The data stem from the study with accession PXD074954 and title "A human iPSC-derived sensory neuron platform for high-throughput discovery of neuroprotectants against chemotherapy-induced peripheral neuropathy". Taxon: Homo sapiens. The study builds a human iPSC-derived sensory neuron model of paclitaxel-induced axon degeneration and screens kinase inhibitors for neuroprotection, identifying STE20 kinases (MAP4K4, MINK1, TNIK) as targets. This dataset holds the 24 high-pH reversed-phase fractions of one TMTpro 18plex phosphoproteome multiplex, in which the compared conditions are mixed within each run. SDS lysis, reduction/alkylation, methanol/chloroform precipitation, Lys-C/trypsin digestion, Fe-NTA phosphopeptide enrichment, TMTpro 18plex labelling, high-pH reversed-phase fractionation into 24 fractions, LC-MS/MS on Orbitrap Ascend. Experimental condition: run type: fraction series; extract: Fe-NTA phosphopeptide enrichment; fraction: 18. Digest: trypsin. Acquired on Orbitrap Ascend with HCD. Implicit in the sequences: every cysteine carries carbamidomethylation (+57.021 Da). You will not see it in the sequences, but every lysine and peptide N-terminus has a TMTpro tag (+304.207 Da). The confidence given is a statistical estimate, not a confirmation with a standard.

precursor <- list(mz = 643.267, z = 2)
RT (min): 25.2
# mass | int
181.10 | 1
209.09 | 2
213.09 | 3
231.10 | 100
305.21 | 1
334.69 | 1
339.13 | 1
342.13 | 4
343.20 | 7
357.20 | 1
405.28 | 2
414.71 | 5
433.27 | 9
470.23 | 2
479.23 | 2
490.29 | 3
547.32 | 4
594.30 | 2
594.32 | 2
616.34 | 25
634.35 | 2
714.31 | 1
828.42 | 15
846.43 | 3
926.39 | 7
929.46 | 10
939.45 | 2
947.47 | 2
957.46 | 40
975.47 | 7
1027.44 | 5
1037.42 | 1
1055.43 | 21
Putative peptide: QGGS(+79.97)PDEPD (99%)
Elemental formula: C43[13C]7H78N11[15N]2O24P | Calculated mass: 1284.5196 Da | Intensity explained: 82% | Bonds covered: 6 of 8 | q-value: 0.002 | Observed mass: 1284.519 Da | Cleavage: one end was not made by the enzyme
Assigned peaks: 213.09 (y(2)-H2O+), 231.10 (y(2)+), 305.21 (intact tag), 342.13 (y(3)-H2O+), 405.28 (a(1)+), 433.27 (b(1)+), 490.29 (b(2)+), 547.32 (b(3)+), 616.34 (b(4)-H3PO4+), 714.31 (b(4)+), 828.42 (b(6)-H3PO4+), 926.39 (b(6)+), 957.46 (b(7)-H3PO4+), 1027.44 (a(7)+), 1037.42 (b(7)-H2O+), 1055.43 (b(7)+)